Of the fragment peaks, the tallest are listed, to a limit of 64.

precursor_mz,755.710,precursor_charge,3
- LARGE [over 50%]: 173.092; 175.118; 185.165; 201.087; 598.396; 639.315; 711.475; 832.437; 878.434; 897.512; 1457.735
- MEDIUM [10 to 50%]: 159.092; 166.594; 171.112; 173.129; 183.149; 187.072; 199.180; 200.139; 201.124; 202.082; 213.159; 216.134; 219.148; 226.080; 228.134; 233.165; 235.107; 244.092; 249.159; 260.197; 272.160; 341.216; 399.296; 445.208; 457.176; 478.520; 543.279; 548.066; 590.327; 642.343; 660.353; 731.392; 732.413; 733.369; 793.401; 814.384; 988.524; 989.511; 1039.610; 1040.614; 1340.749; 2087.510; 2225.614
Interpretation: AESSAFSKPN(deam)AWGVTAGDDLLK
Posterior probability: 60%
Other candidates: AESSAFSKPNAWGVTAGDDLLK picked at isotope +1 (25%)
Either deamidation, or the instrument picked a heavier isotope.
Source protein: Hcy-binding domain-containing protein (TRIADDRAFT_63716, B3RR62)
Residues: 402-423
Precursor neutral mass: 2264.108 Da
Assigned peaks (first sequence): Imm-W at 159.092, a2 at 173.092, b2 at 201.087, internal AGD at 244.092, y2 at 260.197, internal VTA at 272.160, y6-H2O at 642.343, y6 at 660.353, y7 at 731.392, y15++ at 793.401, y8 at 832.437, y10 at 988.524, y19++ at 989.511, y14 at 1457.735

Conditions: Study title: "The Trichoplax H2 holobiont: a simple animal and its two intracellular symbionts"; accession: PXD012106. The biological material was derived from Trichoplax sp. H2. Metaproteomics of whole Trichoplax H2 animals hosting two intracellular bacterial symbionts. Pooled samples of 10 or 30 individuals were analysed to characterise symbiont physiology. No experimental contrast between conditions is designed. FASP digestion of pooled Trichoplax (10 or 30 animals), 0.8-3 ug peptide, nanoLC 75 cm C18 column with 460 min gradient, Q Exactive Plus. The protease here was trypsin. Fragmented by HCD.